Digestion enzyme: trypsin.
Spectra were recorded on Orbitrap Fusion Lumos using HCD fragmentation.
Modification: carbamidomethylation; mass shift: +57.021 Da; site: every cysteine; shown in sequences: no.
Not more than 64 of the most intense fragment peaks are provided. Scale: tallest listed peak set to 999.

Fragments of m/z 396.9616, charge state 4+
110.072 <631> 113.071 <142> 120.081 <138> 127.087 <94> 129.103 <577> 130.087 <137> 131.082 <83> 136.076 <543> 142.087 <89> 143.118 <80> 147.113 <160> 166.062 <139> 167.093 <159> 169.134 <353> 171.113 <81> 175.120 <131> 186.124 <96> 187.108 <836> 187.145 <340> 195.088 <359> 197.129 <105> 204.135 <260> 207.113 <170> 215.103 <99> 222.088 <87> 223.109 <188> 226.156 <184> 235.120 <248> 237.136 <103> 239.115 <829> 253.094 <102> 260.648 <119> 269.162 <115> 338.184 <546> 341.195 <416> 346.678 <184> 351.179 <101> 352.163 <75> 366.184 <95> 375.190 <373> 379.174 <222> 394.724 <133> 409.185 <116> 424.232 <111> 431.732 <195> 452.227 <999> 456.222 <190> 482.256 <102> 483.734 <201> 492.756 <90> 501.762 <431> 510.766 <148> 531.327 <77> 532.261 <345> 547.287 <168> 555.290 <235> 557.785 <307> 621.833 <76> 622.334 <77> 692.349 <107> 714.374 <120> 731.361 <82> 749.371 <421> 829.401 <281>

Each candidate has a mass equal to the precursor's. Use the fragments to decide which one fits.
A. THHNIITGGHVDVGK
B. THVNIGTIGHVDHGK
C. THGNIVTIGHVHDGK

Option B, THVNIGTIGHVDHGK. The matched b and y ions number 3 for A, 16 for B and 12 for C.

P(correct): 99%
Fragment ions: imm(H) at 110.072 | y1-H2O at 129.103 | y1-NH3 at 130.087 | int IG-CO at 143.118 | y1 at 147.113 | int GH-CO at 167.093 | int IG at 171.113 | y2-H2O at 186.124 | y2-NH3 at 187.108 | int GH at 195.088 | y2 at 204.135 | int VD at 215.103 | int HV at 237.136 | b2 at 239.115 | int DH at 253.094 | b3 at 338.184 | y3 at 341.195 | y6^2+ at 346.678 | int HVN at 351.179 | int HVD at 352.163 | y7-H2O^2+ at 366.184 | y7^2+ at 375.190 | int GHVD at 409.185 | a4 at 424.232 | y8^2+ at 431.732 | b4 at 452.227 | y4 at 456.222 | y9^2+ at 482.256 | y10-H2O^2+ at 501.762 | y10^2+ at 510.766 | y5 at 555.290 | b6 at 622.334 | y6 at 692.349 | y7-H2O at 731.361 | y7 at 749.371